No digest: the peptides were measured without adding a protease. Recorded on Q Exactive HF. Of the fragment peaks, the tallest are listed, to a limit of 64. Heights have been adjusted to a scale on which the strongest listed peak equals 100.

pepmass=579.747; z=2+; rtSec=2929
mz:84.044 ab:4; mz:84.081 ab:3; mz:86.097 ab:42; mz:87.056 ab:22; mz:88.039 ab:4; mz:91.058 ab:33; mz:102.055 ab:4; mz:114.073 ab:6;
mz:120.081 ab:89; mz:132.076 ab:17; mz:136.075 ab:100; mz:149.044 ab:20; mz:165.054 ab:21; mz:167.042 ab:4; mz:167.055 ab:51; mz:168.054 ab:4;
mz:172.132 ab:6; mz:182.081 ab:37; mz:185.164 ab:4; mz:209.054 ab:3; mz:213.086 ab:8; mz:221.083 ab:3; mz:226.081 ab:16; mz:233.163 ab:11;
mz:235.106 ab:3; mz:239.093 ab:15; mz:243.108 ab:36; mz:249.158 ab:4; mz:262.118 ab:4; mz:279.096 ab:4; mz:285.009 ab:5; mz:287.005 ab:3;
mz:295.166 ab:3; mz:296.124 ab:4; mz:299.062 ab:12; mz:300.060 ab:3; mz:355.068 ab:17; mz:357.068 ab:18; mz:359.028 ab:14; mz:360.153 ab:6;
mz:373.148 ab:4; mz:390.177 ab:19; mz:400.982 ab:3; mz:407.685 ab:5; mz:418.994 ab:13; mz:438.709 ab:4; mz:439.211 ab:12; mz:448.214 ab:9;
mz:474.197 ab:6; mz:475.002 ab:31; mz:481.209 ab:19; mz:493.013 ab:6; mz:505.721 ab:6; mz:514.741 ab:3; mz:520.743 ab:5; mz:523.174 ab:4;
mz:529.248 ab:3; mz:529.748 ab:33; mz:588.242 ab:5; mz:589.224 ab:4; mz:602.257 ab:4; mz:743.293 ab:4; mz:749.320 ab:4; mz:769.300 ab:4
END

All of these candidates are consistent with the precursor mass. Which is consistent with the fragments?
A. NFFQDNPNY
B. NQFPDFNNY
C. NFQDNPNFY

It is B, NQFPDFNNY. b and y ions matched to peaks: 3 for A, 7 for B and 4 for C.

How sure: firm
Assignments:
136.075  Y immonium
120.081  F immonium
182.081  y1
243.108  b2
87.056  a1
390.177  b3
226.081  b2-NH3
360.153  int FPD
474.197  int PDFN
588.242  int PDFNN
602.257  b5
84.044  Q-NH3 immonium
769.300  y6
373.148  b3-NH3
749.320  b6
88.039  D immonium
296.124  y2
279.096  y2-NH3